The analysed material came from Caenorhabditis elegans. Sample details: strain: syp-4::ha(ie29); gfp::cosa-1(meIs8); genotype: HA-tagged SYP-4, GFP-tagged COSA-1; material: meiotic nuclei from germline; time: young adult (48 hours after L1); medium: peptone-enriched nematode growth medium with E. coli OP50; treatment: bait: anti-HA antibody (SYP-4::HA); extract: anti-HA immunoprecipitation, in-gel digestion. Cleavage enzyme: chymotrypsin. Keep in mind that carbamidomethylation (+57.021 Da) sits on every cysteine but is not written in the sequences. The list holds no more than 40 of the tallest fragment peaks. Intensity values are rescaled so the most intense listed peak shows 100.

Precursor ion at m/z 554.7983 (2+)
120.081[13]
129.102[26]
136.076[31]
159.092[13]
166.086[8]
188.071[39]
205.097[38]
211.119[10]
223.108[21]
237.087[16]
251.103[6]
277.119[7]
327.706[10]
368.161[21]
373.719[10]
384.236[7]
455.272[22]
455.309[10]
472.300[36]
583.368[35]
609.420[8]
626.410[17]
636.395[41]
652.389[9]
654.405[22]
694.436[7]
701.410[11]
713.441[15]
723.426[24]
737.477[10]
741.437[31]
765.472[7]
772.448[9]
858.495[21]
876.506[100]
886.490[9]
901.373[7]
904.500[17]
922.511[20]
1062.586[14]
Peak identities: 205.097 [y1 +W] | 368.161 [y2 +Y] | 384.236 [b4] | 455.272 [b5 +A] | 583.368 [b6 +K] | 654.405 [b7 +A] | 327.706 [b7++] | 741.437 [b8 +S] | 904.500 [b9 +Y] | 211.119 [b2-NH3] | 636.395 [b7-H2O] | 723.426 [b8-H2O] | 886.490 [b9-H2O] | 626.410 [a7] | 713.441 [a8] | 876.506 [a9] | 223.108 [SY-CO internal] | 251.103 [SY internal] | 136.076 [imm Y] | 159.092 [imm W]
Candidate sequences:
1) ARGVAKASYW: 99%
Modified residues: none | Calculated monoisotopic mass: 1107.5825 Da | Backbone bonds with an ion: 6 of 9 | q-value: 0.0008 | Protein: Probable citrate synthase, mitochondrial (cts-1, P34575) | Position in protein: 188-197 | Species: Caenorhabditis elegans | Observed mass: 1107.582 Da | Order not shown by the fragments: A1-V4